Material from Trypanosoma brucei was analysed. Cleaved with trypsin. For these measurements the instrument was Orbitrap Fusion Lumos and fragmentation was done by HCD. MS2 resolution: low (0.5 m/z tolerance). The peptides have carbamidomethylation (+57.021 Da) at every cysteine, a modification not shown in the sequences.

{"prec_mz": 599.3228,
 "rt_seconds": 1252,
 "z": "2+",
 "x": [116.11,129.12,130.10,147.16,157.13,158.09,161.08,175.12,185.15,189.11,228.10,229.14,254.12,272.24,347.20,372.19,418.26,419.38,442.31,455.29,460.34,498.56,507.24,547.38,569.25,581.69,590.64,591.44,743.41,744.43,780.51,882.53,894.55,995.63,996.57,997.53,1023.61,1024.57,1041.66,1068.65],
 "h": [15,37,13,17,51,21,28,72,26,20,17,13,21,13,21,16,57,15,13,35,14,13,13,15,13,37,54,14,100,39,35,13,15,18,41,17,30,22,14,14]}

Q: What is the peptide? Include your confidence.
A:
#1 AINRPVEGGER (99%)

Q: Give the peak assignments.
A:
175.12 y1 +R
418.26 y4 +GGE
547.38 y5 +E
743.41 y7 +PV
372.19 y7++
507.24 y9++ +NR
185.15 b2 +AI
455.29 b4 +NR
780.51 b7 +PVE
894.55 b9 +GG
1023.61 b10 +E
882.53 y8-NH3
996.57 y9-NH3
157.13 a2
995.63 y9-H2O or a10
590.64 precursor-H2O++
419.38 y4 iso1
744.43 y7 iso1
997.53 y9-NH3 iso1
1024.57 b10 iso1

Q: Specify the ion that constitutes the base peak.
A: m/z: 743.41 | Ion: y7 | Description: the last 7 residues (PVEGGER), charge 1+